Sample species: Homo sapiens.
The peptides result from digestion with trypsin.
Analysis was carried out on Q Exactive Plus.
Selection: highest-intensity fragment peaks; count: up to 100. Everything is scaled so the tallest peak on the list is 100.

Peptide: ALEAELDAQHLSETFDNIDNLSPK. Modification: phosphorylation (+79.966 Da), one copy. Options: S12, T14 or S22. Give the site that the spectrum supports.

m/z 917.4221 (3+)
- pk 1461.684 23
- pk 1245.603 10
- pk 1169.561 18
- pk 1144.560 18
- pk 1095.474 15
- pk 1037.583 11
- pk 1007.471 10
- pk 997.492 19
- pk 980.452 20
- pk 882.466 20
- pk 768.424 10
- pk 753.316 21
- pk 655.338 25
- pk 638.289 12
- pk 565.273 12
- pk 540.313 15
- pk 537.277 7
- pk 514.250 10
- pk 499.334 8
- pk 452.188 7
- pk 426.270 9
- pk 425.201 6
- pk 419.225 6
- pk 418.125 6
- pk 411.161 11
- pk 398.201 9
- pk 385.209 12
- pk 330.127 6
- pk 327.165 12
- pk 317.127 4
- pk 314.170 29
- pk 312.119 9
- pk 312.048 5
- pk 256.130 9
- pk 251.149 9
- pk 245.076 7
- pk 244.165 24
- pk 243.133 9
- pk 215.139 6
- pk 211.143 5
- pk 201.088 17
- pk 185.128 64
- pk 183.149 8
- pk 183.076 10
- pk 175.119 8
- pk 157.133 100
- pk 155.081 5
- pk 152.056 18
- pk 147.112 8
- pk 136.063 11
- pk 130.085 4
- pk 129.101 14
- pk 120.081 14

Modified at S22: ALEAELDAQHLSETFDNIDNLS(ph)PK. For y5 at 638.289, y6 at 753.316 and y9 at 1095.474, S22 gives a match and placement on T14 gives none. Take y5 at 638.289, y6 at 753.316 and y9 at 1095.474: this evidence fits S22 and not S12.

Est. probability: 99%
Fragment ions: Imm-F (120.08) | y1-H2O (129.10) | y1-NH3 (130.09) | y1 (147.11) | a2 (157.13) | int. EA-H2O (183.08) | b2 (185.13) | int. EA (201.09) | int. LE-CO (215.14) | int. LE (243.13) | y2 (244.17) | int. HL (251.15) | int. EAE-H2O (312.12) | b3 (314.17) | int. EAE (330.13) | b4 (385.21) | y3 (411.16) | y4-H3PO4 (426.27) | int. DAQH (452.19) | b5 (514.25) | y5-H3PO4 (540.31) | y5 (638.29) | y6-H3PO4 (655.34) | y6 (753.32) | y7-H3PO4 (768.42) | y8-H3PO4 (882.47) | y9-H3PO4 (997.49) | y9 (1095.47) | y10-H3PO4 (1144.56) | y11-H3PO4 (1245.60) | y13-H3PO4 (1461.68)